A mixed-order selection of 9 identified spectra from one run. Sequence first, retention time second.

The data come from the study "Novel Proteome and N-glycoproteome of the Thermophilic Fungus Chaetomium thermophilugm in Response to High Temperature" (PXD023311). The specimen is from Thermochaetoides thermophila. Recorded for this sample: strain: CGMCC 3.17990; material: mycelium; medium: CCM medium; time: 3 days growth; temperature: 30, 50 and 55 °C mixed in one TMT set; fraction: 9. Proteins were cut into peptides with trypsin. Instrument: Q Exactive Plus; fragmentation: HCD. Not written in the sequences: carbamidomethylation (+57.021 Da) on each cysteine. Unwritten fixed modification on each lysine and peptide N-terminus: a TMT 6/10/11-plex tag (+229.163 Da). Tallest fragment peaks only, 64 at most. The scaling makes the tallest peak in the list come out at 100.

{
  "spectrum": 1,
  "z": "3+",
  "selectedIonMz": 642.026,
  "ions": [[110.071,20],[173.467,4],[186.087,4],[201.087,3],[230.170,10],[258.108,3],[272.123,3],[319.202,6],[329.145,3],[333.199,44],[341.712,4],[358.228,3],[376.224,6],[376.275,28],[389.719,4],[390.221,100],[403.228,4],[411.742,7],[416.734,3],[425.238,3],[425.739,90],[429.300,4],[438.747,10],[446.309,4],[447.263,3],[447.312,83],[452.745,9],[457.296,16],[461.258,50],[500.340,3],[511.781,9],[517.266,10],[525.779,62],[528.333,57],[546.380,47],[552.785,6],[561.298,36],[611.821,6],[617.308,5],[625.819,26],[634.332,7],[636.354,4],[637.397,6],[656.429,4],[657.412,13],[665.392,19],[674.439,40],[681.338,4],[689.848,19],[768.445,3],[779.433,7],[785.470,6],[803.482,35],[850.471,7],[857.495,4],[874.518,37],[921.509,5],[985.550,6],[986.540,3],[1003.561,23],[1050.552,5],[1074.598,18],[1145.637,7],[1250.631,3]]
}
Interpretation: GAVAHNAAEAEQVAK (prob. 99%)
Peak labels: 110.071 Imm-H, 186.087 internal NA, 201.087 internal AE, 230.170 cleaved tag, 258.108 internal EQ, 272.123 internal AAE, 329.145 internal AEQ, 333.199 b5++, 358.228 b2+, 376.275 y1+, 390.221 b6++, 416.734 b7-H2O++, 425.739 b7++, 429.300 a3+, 447.312 y2+, 452.745 b8-NH3++, 457.296 b3+, 461.258 b8++, 500.340 a4+, 517.266 b9-NH3++, 525.779 b9++, 528.333 b4+, 546.380 y3+, 552.785 b10-NH3++, 561.298 b10++, 617.308 b11-NH3++, 625.819 b11++, 636.354 p-NH3+++, 637.397 a5+, 656.429 y4-H2O+, 657.412 y4-NH3+, 665.392 b5+, 674.439 y4+, 681.338 b12-NH3++, 689.848 b12++, 779.433 b6+, 785.470 y5-H2O+, 803.482 y5+, 850.471 b7+, 857.495 y6-NH3+, 874.518 y6+, 921.509 b8+, 985.550 y7-H2O+, 986.540 y7-NH3+, 1003.561 y7+, 1050.552 b9+, 1074.598 y8+, 1145.637 y9+, 1250.631 b11+
RT: 12.4 min

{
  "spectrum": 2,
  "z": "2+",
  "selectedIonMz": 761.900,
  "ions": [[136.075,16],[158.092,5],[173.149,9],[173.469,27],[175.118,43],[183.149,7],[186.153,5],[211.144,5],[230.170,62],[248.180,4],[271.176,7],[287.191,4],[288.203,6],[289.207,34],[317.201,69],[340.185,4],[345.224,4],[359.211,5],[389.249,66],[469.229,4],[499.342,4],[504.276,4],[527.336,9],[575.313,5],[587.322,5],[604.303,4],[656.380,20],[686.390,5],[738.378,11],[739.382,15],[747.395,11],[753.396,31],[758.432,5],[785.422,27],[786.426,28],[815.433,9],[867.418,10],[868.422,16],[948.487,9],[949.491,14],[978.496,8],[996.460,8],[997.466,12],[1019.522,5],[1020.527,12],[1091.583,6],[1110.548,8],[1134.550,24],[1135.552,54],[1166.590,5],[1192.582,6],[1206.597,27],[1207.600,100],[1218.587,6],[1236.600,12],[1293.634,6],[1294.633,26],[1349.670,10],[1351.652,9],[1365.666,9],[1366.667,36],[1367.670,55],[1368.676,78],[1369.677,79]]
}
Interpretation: SPLEEYADTLR (prob. 99%)
Peak labels: 136.075 Imm-Y, 158.092 y1-NH3+, 175.118 y1+, 230.170 cleaved tag, 271.176 y2-NH3+, 288.203 y2+, 289.207 a1+, 317.201 b1+, 340.185 internal PLE, 389.249 y3+, 469.229 internal PLEE, 499.342 a3+, 504.276 y4+, 527.336 b3+, 575.313 y5+, 656.380 b4+, 738.378 y6+, 785.422 b5+, 867.418 y7+, 948.487 b6+, 996.460 y8+, 1019.522 b7+, 1134.550 b8+, 1206.597 y10+
RT: 25.9 min

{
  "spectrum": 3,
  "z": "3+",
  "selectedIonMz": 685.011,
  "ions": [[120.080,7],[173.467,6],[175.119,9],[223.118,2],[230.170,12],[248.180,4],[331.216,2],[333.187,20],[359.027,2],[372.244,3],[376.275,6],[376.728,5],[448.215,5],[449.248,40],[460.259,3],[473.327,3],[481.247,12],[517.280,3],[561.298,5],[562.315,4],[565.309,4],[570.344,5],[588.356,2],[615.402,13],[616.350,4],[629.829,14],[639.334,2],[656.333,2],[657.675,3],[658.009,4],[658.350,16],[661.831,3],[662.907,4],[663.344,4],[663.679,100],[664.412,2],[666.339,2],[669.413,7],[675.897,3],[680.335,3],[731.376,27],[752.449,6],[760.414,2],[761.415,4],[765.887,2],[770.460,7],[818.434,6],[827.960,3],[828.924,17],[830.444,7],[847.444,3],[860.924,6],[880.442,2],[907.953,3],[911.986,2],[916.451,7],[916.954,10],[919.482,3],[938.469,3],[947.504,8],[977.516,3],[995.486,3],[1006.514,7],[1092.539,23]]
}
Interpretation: TEGVDVFDM(ox)RPLDASR (prob. 99%)
Peak labels: 120.080 Imm-F, 175.119 y1+, 230.170 cleaved tag, 331.216 b1+, 333.187 y3+, 448.215 y4+, 449.248 y8-CH4SO++, 460.259 b2+, 481.247 y8++, 517.280 b3+, 561.298 y5+, 588.356 a4+, 616.350 b4+, 629.829 y11-CH4SO++, 658.350 y6+, 661.831 y11++, 663.679 p-CH4SO+++, 731.376 b5+, 830.444 b6+, 860.924 b13++, 977.516 b7+, 1092.539 b8+
RT: 20.8 min

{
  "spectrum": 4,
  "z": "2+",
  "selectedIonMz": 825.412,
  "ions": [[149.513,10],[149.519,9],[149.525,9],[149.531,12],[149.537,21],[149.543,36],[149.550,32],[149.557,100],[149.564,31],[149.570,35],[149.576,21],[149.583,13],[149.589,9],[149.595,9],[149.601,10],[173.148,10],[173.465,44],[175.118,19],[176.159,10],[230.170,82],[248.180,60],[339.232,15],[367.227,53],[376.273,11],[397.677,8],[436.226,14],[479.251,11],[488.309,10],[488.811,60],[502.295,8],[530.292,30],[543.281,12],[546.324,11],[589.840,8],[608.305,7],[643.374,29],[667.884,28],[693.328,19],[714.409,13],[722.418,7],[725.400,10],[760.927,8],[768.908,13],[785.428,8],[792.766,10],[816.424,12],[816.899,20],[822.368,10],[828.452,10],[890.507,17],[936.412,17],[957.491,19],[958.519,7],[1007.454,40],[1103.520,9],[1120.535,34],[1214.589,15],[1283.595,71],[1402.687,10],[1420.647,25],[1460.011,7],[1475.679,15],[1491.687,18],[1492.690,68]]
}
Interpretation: HYIANEQEFNR (prob. 99%)
Peak labels: 175.118 y1+, 230.170 cleaved tag, 339.232 a1+, 367.227 b1+, 436.226 y3+, 479.251 b6++, 502.295 a2+, 530.292 b2+, 543.281 b7++, 643.374 b3+, 693.328 y5+, 714.409 b4+, 816.899 p-NH3++, 822.368 y6+, 828.452 b5+, 936.412 y7+, 957.491 b6+, 1007.454 y8+, 1103.520 y9-NH3+, 1120.535 y9+, 1214.589 b8+, 1283.595 y10+
RT: 12.6 min

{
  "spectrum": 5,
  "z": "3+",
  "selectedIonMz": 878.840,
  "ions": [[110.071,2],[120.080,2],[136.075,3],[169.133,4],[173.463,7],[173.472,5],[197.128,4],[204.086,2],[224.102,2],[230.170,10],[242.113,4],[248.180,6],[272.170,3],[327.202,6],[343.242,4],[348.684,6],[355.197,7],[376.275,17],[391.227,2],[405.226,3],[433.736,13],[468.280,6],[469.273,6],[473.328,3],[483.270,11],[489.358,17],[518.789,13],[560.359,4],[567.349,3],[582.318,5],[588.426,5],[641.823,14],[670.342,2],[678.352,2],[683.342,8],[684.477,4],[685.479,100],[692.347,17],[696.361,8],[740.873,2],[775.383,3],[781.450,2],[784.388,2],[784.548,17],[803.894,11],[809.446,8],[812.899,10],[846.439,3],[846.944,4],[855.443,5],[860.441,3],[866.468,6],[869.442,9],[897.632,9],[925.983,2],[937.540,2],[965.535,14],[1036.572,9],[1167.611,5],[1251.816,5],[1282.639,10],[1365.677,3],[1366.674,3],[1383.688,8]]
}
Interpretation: SQHNIGVAMDTPSGLLVPVIK (prob. 99%)
Peak labels: 110.071 Imm-H, 169.133 internal VP-CO, 197.128 internal VP, 224.102 internal PSG-H2O, 230.170 cleaved tag, 242.113 internal PSG, 343.242 y4++, 348.684 b4++, 355.197 internal PSGL, 376.275 y1+, 405.226 b5++, 433.736 b6++, 468.280 internal PSGLL, 483.270 b7++, 489.358 y2+, 518.789 b8++, 567.349 internal PSGLLV, 582.318 b3+, 588.426 y3+, 641.823 b10++, 678.352 b4-H2O+, 683.342 b11-H2O++, 685.479 y4+, 692.347 b11++, 696.361 b4+, 740.873 b12++, 775.383 b13-H2O++, 781.450 a5+, 784.388 b13++, 784.548 y5+, 803.894 b14-H2O++, 809.446 b5+, 812.899 b14++, 860.441 b15-H2O++, 866.468 b6+, 869.442 b15++, 897.632 y6+, 925.983 b16++, 937.540 a7+, 965.535 b7+, 1036.572 b8+, 1167.611 b9+, 1251.816 y10+, 1282.639 b10+, 1365.677 b11-H2O+, 1366.674 b11-H2O+ isotope, 1383.688 b11+
RT: 28.6 min

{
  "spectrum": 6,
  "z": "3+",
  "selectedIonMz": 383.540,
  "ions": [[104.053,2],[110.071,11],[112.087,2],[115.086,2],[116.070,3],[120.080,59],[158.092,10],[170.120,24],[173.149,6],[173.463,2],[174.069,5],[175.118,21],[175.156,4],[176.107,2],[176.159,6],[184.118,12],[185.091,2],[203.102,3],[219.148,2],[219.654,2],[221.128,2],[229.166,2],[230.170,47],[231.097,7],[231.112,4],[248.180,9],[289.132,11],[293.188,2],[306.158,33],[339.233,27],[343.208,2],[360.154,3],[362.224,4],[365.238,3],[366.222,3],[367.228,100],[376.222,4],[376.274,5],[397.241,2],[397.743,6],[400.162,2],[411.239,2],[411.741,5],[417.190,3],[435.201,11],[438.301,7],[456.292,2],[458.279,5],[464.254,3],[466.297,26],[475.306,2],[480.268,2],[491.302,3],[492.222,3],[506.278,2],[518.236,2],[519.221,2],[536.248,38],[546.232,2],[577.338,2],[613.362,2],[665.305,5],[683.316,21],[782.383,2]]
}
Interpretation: HVFTEMR (prob. 99%)
Peak labels: 104.053 Imm-M, 110.071 Imm-H, 112.087 Imm-R-NH3, 120.080 Imm-F, 158.092 y1-NH3+, 175.118 y1+, 184.118 b1++, 203.102 internal TE-CO, 230.170 cleaved tag, 231.097 internal TE, 289.132 y2-NH3+, 306.158 y2+, 339.233 a1+, 367.228 b1+, 417.190 y3-H2O+, 435.201 y3+, 438.301 a2+, 466.297 b2+, 518.236 y4-H2O+, 519.221 y4-NH3+, 536.248 y4+, 613.362 b3+, 665.305 y5-H2O+, 683.316 y5+, 782.383 y6+
RT: 12.7 min

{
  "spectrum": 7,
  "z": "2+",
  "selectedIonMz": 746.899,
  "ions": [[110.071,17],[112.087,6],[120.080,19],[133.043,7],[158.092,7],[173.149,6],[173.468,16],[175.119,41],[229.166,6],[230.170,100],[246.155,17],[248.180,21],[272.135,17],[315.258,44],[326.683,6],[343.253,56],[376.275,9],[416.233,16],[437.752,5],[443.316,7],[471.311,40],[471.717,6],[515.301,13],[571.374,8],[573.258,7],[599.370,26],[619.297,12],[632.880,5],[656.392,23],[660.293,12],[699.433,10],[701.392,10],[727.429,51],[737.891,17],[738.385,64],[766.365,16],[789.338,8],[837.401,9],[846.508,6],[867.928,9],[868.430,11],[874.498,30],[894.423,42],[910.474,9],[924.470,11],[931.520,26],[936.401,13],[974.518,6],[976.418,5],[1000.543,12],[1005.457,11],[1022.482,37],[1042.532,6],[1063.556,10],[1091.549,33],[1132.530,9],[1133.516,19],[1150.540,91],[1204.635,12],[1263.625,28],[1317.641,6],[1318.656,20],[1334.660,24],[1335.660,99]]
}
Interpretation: IQQGAFGCLNR (prob. 99%)
Peak labels: 112.087 Imm-R-NH3, 120.080 Imm-F, 133.043 Imm-C(cam), 158.092 y1-NH3+, 175.119 y1+, 230.170 cleaved tag, 272.135 y2-NH3+, 315.258 a1+, 343.253 b1+, 443.316 a2+, 471.311 b2+, 571.374 a3+, 599.370 b3+, 619.297 y5+, 656.392 b4+, 699.433 a5+, 727.429 b5+, 737.891 p-H2O++, 738.385 p-NH3++, 766.365 y6+, 837.401 y7+, 874.498 b6+, 894.423 y8+, 931.520 b7+, 1005.457 y9-NH3+, 1022.482 y9+, 1063.556 a8+, 1091.549 b8+, 1133.516 y10-NH3+, 1150.540 y10+, 1204.635 b9+
RT: 19.8 min

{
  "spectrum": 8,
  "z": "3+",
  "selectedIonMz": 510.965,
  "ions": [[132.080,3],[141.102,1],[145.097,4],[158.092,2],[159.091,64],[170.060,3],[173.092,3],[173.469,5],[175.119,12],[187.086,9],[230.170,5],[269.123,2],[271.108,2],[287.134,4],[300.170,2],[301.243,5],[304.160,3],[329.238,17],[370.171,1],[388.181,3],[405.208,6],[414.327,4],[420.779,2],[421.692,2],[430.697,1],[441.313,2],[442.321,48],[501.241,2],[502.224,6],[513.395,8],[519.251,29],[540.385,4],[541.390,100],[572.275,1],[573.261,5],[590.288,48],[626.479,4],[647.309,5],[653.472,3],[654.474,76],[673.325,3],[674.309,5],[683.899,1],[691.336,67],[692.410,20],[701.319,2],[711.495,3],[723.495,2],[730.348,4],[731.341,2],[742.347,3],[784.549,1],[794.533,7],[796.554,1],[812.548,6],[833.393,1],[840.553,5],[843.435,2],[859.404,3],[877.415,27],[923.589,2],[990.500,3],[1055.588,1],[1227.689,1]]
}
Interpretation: VIVLWTANTER (prob. 99%)
Peak labels: 145.097 internal TA-CO, 158.092 y1-NH3+, 159.091 Imm-W, 173.092 internal TA, 175.119 y1+, 230.170 cleaved tag, 287.134 y2-NH3+, 300.170 internal LW, 301.243 a1+, 304.160 y2+, 329.238 b1+, 388.181 y3-NH3+, 405.208 y3+, 414.327 a2+, 430.697 y7-NH3++, 442.321 b2+, 501.241 y4-H2O+, 502.224 y4-NH3+, 513.395 a3+, 519.251 y4+, 541.390 b3+, 572.275 y5-H2O+, 573.261 y5-NH3+, 590.288 y5+, 626.479 a4+, 654.474 b4+, 673.325 y6-H2O+, 674.309 y6-NH3+, 691.336 y6+, 840.553 b5+, 859.404 y7-H2O+, 877.415 y7+, 923.589 b6-H2O+, 990.500 y8+
RT: 29.3 min

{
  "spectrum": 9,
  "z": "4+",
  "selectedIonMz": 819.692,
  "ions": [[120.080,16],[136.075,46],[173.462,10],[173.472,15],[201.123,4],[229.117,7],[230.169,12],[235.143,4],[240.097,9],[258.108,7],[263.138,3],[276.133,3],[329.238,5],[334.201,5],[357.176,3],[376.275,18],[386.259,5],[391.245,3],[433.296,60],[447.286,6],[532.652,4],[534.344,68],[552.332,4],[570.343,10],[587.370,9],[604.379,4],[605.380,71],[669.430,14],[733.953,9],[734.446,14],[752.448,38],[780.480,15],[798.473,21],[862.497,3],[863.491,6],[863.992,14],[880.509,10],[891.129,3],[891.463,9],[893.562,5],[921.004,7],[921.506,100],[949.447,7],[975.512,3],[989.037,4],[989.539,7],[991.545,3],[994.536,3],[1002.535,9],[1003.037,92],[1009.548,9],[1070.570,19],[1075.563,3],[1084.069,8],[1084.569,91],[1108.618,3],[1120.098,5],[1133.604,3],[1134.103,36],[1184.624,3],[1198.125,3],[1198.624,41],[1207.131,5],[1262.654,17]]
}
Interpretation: VGPSPLLSKEEMDYYVEQFATGK (prob. 99%)
Peak labels: 120.080 Imm-F, 136.075 Imm-Y, 201.123 internal LS, 229.117 internal VE, 230.169 cleaved tag, 235.143 internal YV-CO, 240.097 internal EQ-H2O, 258.108 internal EQ, 263.138 internal YV, 276.133 internal QF, 329.238 b1+, 357.176 internal VEQ, 376.275 y1+, 386.259 b2+, 433.296 y2+, 534.344 y3+, 552.332 b4-H2O+, 570.343 b4+, 587.370 y4-H2O+, 605.380 y4+, 669.430 b9++, 733.953 b10++, 752.448 y5+, 780.480 b6+, 798.473 b11++, 862.497 y6-H2O+, 863.992 b12++, 880.509 y6+, 893.562 b7+, 921.506 b13++, 991.545 y7-H2O+, 1003.037 b14++, 1009.548 y7+, 1075.563 b15-H2O++, 1084.569 b15++, 1108.618 y8+, 1134.103 b16++, 1198.624 b17++, 1262.654 b18++
RT: 33.9 min